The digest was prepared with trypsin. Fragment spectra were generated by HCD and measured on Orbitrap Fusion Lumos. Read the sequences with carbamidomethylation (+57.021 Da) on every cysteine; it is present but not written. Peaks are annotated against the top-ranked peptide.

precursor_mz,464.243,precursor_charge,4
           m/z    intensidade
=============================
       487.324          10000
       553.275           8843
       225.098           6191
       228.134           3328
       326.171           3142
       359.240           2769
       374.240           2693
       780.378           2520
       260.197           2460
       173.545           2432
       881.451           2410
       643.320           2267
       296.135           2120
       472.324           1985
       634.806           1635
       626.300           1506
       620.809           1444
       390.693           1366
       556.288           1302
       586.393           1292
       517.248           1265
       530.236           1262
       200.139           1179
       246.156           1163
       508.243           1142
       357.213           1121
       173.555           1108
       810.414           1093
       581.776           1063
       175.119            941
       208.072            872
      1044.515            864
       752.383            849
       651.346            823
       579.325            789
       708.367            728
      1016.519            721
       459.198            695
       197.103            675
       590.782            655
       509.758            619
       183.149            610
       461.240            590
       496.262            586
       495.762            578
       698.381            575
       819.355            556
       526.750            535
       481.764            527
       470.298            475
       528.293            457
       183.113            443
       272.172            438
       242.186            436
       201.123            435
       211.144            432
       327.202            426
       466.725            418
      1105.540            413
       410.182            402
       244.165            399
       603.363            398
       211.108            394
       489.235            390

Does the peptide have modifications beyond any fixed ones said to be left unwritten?
None to report.

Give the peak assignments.
175.119 (y1 +R); 246.156 (y2 +A); 359.240 (y3 +L); 472.324 (y4 +L); 603.363 (y5 +M); 819.355 (b7); 410.182 (b7++); 466.725 (b8++ +I); 517.248 (b9++ +T); 590.782 (b10++ +F); 626.300 (b11++ +A); 508.243 (b9-H2O++); 581.776 (b10-H2O++)

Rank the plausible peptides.
1. GMLHQDHITFAMLLAR [99%]
Probably mixed in: SHAYAIHPLDYVLNLK [z=4] - 225.098 (b2); 260.197 (y2); 296.135 (b3); 374.240 (y3); 459.198 (b4); 487.324 (y4); 530.236 (b5); 586.393 (y5); 643.320 (b6); 780.378 (b7); 1105.540 (b10)